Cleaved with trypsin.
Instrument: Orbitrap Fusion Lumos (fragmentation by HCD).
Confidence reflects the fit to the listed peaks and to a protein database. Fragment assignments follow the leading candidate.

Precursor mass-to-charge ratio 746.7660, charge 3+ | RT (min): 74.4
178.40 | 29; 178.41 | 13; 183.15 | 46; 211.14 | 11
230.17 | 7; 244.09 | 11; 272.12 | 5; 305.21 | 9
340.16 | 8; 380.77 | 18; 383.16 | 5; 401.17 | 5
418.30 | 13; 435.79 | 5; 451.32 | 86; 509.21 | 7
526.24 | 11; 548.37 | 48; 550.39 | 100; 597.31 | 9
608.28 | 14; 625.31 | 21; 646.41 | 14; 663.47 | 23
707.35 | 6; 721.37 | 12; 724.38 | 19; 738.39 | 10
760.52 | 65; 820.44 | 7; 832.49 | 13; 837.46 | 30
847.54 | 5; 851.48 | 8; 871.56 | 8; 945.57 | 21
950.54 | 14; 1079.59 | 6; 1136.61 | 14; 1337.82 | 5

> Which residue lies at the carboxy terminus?
K = lysine.

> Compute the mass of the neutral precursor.
Result 2237.276 Da; calc: (m/z − 1.00728) × 3.

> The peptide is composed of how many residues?
It has 18 residues.

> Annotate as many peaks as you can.
183.15 = internal PI-CO | 211.14 = internal PI | 244.09 = internal DQ | 272.12 = internal GVD | 305.21 = tag ion | 340.16 = internal PAGN | 380.77 = y4 2+ | 401.17 = internal EGVD | 451.32 = y1 | 526.24 = internal PAGNW | 550.39 = y2 | 597.31 = a6 | 608.28 = b6-NH3 | 625.31 = b6 | 663.47 = y3 | 707.35 = b7-NH3 | 724.38 = b7 | 760.52 = y4 | 820.44 = b8-NH3 | 837.46 = b8 | 871.56 = y5-NH3 | 950.54 = b9 | 1079.59 = b10 | 1136.61 = b11

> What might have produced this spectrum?
VPAGNWVLIEGVDQPIVK(+304.21)
Estimated confidence: 0.99
Also possible: n/a

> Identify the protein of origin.
116 kDa U5 small nuclear ribonucleoprotein component (EFTUD2, Q15029), residues 544 to 561.

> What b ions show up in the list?
b6, b7, b8, b9, b10 and b11.